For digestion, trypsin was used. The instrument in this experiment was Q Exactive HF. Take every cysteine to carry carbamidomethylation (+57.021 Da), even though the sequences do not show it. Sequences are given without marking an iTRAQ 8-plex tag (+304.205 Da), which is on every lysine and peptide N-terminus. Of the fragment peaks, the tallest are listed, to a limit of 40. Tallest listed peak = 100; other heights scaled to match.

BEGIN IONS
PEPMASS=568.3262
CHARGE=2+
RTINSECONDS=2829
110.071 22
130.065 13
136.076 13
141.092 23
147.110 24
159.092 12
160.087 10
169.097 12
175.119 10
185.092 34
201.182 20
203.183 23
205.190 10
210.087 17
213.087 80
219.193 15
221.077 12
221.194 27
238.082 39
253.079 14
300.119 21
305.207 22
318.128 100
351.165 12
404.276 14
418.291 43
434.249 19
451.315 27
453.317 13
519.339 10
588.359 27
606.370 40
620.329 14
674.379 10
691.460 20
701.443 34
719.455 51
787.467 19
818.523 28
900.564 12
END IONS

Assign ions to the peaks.
y3 at 318.128, b4 at 719.455, b1 at 418.291, b3 at 606.370, b4-H2O at 701.443, b5 at 818.523, b3-H2O at 588.359, y3-H2O at 300.119, a4 at 691.460, y2 at 221.077, b2 at 519.339

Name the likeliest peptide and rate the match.
ITSLVPDS [high, 99%]

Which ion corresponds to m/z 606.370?
The peak at m/z 606.370 is b3: the first 3 residues (ITS), charge 1+.